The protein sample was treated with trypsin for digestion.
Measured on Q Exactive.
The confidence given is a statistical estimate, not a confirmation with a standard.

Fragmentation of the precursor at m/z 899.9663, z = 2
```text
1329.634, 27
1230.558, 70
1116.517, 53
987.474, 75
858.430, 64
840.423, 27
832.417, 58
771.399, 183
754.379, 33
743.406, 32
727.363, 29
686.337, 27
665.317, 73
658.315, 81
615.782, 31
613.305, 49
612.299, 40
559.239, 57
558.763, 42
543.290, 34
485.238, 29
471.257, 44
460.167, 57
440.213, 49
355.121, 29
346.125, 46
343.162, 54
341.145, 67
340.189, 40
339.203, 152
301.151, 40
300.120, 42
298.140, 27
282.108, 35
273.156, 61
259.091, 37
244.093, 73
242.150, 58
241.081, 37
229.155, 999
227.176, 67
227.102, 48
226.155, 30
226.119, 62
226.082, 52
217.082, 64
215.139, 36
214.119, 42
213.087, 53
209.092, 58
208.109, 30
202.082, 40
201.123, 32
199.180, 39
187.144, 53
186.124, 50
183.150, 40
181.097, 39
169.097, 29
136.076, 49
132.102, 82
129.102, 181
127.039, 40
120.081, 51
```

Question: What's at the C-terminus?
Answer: Residue: leucine or isoleucine (L/I).

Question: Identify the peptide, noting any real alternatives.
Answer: SGGVKNDISEENVLQPL
Confidence: near certain

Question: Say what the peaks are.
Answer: 229.155: y2 | 771.399: b8 | 339.203: y3-H2O | 132.102: y1 | 658.315: b7 | 987.474: b10 | 244.093: int EN | 665.317: b13++ | 1230.558: b12 | 217.082: int SE | 858.430: b9 | 226.119: int QP | 273.156: a4 | 242.150: int LQ | 460.167: int SEEN | 343.162: int NDI | 1116.517: b11 | 226.082: int EN-H2O | 186.124: int NV-CO | 346.125: int SEE | 471.257: int KNDI | 558.763: b11++ | 214.119: int NV | 301.151: b4 | 340.189: y3-NH3 | 202.082: b3 | 259.091: int EE | 241.081: int EE-H2O | 543.290: b6 | 754.379: b8-NH3 | 743.406: a8 | 201.123: int IS | 615.782: b12++ | 485.238: b10-H2O++ | 840.423: b9-H2O | 1329.634: b13

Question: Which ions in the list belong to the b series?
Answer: b3, b4, b6, b7, b8, b9, b10, b11, b12 and b13.